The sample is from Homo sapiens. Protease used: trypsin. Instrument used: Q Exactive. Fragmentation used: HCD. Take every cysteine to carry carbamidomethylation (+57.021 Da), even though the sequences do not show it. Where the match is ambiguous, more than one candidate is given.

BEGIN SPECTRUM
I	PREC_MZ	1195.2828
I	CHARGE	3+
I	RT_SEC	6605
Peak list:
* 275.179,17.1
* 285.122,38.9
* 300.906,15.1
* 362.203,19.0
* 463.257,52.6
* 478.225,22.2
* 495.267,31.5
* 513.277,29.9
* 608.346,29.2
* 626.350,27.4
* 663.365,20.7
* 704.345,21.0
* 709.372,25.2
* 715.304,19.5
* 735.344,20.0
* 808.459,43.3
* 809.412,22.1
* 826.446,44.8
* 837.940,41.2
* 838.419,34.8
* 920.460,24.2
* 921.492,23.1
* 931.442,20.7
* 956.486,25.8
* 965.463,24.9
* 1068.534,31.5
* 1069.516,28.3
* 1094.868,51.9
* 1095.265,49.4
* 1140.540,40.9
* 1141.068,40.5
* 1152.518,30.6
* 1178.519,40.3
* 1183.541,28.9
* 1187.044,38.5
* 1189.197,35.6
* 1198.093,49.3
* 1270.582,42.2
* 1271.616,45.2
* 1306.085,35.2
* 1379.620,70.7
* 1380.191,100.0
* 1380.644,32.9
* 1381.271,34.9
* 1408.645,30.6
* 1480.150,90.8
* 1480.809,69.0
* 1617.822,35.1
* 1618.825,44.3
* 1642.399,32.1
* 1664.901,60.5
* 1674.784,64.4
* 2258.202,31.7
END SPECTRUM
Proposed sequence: GASSPLITVFTDDKGAYSVGPLHSDLEYTVTSQK, 0.90
Modifications: none
Molecular formula: C159H247N39O55
Calculated mass: 3582.7730 Da
Precursor error: +14.9 ppm
Cleavages seen: 9 of 33
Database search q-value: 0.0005
Residues whose order the peaks leave open: G1-L6, T8-D12, D13-G20, P21-L22, H23-E27, T29-V30, S32-K34
Peak labels: b4-H2O (285.12); y3 (362.20); y4 (463.26); b6 (513.28); b7-H2O (608.35); b7 (626.35); y6 (663.37); y12^2 (704.35); b9-H2O (808.46); y14^2 (809.41); y7 (826.45); y22^2 (1198.09); y14 (1617.82); y14 iso1 (1618.83)